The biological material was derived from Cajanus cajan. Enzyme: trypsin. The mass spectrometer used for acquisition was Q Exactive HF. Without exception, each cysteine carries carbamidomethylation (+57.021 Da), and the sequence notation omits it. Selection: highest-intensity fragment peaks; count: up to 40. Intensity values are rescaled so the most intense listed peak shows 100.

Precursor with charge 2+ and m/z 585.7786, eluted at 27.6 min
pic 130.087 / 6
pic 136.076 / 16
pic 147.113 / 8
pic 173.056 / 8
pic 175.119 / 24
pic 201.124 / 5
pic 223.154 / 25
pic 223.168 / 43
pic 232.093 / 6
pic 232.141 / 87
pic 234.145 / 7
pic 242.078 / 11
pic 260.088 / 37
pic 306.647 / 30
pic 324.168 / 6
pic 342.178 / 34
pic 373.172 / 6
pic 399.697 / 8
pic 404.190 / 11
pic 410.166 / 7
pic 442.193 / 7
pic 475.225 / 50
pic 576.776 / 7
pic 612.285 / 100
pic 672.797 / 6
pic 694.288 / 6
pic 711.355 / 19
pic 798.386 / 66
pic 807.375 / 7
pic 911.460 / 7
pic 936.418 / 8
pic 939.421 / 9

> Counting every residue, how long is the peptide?
Peptide length = 12 residues.

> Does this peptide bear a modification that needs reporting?
None.

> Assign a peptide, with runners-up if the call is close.
DGSLSVHAGDGR - 0.99

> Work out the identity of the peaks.
- 173.06: b2
- 175.12: y1
- 201.12: internal SL
- 232.09: a3
- 232.14: y2
- 242.08: b3-H2O
- 260.09: b3
- 306.65: y6(2+)
- 324.17: internal SVH
- 373.17: b4
- 399.70: y8(2+)
- 404.19: y4
- 442.19: b5-H2O
- 475.23: y5
- 576.78: parent-H2O(2+)
- 612.29: y6
- 711.36: y7
- 798.39: y8
- 939.42: b10

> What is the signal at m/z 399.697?
Assignment for m/z 399.697: y8(2+), i.e. the last 8 residues (SVHAGDGR), charge 2+.

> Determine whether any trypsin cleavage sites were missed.
It has none.